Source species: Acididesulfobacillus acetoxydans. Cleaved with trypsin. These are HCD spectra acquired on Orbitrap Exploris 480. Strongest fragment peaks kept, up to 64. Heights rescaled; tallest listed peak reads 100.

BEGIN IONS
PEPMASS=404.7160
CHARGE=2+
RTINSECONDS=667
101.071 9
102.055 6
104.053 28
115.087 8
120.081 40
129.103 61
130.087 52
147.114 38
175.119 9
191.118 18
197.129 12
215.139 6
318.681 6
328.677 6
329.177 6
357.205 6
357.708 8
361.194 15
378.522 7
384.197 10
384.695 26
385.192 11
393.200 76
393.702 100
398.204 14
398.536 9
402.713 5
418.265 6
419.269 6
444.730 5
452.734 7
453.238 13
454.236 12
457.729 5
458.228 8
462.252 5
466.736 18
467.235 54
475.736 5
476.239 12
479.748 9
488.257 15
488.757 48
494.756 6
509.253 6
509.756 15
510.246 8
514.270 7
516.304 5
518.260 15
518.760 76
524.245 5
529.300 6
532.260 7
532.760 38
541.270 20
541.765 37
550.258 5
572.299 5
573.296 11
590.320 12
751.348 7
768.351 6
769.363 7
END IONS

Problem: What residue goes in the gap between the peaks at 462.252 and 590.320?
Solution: It works out to 128.068, which fits glutamine (Q) (residue mass 128.059).

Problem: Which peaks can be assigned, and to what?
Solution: 147.114 -> y(1) | 462.252 -> y(4) | 590.320 -> y(5) | 129.103 -> y(1)-H2O | 130.087 -> y(1)-NH3 | 572.299 -> y(5)-H2O | 573.296 -> y(5)-NH3 | 191.118 -> a(2) | 101.071 -> immonium Q | 120.081 -> immonium F

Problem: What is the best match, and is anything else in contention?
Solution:
#1 AFQDLSK | 95%

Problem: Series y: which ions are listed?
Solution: y1, y4 and y5.

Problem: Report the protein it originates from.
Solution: Cell wall-binding protein (DEACI_0395, A0A8S0W1R5), residues 578 to 584.

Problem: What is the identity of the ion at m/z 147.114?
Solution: At m/z 147.114 the ion is y(1), which denotes the last residue (K), charge 1+.

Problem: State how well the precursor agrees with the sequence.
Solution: By calculation the m/z is 404.7136, which means an error of +5.9 ppm.